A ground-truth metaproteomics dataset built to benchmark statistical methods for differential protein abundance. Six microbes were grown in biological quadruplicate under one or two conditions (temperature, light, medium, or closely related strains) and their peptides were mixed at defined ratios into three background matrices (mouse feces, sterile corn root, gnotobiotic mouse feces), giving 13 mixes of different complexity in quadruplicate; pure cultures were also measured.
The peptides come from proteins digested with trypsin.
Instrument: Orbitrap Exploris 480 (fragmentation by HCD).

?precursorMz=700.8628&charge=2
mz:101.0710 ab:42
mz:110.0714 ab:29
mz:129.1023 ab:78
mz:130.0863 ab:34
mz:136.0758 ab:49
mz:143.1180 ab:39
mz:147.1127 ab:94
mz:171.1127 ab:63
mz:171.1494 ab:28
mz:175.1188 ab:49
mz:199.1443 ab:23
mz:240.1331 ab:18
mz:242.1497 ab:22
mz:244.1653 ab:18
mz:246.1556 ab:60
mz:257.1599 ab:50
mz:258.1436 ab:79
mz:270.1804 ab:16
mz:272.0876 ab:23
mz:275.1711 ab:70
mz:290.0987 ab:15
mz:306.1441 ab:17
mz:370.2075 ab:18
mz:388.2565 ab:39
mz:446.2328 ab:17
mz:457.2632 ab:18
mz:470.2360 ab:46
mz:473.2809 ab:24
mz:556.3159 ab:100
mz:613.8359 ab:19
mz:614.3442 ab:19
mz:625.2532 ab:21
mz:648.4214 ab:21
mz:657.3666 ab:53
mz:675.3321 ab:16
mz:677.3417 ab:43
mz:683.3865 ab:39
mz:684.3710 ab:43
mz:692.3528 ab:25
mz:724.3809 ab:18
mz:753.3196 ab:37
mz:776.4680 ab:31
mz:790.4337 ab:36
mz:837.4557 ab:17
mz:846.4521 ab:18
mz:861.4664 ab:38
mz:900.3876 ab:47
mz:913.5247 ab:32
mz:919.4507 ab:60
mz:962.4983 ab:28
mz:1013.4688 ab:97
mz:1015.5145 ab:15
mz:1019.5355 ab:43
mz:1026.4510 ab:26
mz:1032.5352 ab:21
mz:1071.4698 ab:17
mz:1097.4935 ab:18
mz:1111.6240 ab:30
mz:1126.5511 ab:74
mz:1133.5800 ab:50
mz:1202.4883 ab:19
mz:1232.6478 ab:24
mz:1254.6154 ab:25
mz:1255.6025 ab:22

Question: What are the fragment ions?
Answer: 147.11 y1 | 275.17 y2 | 388.26 y3 | 776.47 y6 | 913.52 y7 | 457.26 y7++ | 1111.62 y9 | 556.32 y9++ | 613.84 y10++ | 290.10 b3 | 625.25 b6 | 753.32 b7 | 900.39 b8 | 1013.47 b9 | 1126.55 b10 | 1254.62 b11 | 129.10 y1-H2O | 130.09 y1-NH3 | 257.16 y2-H2O | 258.14 y2-NH3 | 272.09 b3-H2O | 692.35 parent-NH3++ | 724.38 PTHQFL internal | 101.07 Imm-Q | 110.07 Imm-H

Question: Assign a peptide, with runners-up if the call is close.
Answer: SSDPTHQFLIQK
Chance of being right: 99%
Alternative assignments: none found
Probably mixed in: LGAQISTGVEPSSR, charge 2, m/z 701.37; its peaks: 171.11 b2 | 175.12 y1 | 242.15 b3 | 370.21 b4 | 446.23 y4 | 919.45 y9 | 1032.54 y10